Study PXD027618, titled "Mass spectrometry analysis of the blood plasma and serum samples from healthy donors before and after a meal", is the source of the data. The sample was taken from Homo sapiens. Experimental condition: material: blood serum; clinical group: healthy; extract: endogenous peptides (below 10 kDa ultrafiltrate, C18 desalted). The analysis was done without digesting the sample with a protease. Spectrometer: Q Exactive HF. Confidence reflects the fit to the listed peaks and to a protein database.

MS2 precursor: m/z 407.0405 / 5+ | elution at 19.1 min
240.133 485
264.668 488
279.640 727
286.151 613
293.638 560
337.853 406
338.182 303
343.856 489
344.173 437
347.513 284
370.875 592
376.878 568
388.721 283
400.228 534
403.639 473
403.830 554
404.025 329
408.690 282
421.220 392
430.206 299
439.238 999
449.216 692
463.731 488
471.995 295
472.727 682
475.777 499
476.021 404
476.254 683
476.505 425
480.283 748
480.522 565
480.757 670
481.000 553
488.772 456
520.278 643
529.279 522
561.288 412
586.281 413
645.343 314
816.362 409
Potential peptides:
- RKDKTLLRDEKKMEKL, probability 0.60
Precursor neutral mass: 2030.166 Da
Peaks accounted for: 520.278 = y4; 400.228 = b3; 264.668 = b4^2; 403.639 = precursor-NH3^5